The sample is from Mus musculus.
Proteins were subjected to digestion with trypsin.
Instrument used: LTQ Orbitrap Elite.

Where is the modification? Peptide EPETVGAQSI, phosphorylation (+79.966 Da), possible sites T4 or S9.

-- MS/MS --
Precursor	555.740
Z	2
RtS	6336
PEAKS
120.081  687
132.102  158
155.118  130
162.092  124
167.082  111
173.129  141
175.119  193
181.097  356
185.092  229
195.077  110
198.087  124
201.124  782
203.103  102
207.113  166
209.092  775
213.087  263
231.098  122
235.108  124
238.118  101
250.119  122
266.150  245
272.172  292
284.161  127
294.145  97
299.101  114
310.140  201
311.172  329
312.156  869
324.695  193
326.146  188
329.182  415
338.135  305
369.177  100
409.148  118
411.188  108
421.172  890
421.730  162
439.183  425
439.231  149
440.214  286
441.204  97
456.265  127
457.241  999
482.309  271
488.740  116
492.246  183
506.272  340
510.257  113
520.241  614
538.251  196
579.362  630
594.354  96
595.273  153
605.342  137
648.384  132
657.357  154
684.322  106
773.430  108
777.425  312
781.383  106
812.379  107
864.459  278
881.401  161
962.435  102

Looking at y2 at 299.101, b7 at 684.322 and b8 at 812.379, the match is with S9, not with T4. Site: S9. Peptide: EPETVGAQS(+79.97)I.

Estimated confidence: 0.99
Ions assigned: 132.102 -> y1; 201.124 -> y2-H3PO4; 209.092 -> b2-H2O; 299.101 -> y2; 329.182 -> y3-H3PO4; 338.135 -> b3-H2O; 409.148 -> y3-H2O; 439.183 -> b4-H2O; 457.241 -> y5-H3PO4; 538.251 -> b5-H2O; 595.273 -> b6-H2O; 657.357 -> y7-H3PO4; 684.322 -> b7; 812.379 -> b8; 881.401 -> b9-H3PO4